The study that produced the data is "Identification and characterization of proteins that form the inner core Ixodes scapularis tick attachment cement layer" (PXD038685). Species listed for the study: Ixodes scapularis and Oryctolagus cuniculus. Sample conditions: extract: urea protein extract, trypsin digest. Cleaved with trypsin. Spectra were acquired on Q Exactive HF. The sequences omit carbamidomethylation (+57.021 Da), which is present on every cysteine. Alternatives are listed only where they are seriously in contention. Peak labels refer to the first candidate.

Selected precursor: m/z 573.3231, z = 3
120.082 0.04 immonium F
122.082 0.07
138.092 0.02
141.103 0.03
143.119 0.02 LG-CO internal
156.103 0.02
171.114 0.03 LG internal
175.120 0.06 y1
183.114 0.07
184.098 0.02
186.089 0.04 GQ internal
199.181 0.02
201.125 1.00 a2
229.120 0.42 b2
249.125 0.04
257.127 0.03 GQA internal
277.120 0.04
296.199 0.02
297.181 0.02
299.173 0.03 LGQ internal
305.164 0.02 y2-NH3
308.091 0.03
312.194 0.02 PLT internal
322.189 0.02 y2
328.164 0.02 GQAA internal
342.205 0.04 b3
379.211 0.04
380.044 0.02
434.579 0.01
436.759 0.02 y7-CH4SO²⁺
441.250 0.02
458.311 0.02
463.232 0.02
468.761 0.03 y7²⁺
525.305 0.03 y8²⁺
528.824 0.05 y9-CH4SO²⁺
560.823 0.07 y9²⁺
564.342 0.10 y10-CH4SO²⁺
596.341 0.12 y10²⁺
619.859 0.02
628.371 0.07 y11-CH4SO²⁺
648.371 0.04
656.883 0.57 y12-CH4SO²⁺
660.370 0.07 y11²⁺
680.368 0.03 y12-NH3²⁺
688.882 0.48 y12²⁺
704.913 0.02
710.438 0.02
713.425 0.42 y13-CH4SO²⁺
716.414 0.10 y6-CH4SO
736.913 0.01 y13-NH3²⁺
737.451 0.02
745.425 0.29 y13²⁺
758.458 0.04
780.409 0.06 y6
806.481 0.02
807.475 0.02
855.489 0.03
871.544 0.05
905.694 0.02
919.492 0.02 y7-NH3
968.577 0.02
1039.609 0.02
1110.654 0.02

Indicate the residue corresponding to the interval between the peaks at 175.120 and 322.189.
Difference 147.069, in line with phenylalanine (F) (residue mass 147.068).

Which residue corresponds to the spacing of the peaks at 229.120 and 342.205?
A gap of 113.085 fits leucine or isoleucine (L/I), residue mass 113.084.

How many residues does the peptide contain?
Residues: 15.

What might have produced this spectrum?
{"DLLGQAAIRPLTM(ox)FR": "confident, 99%"}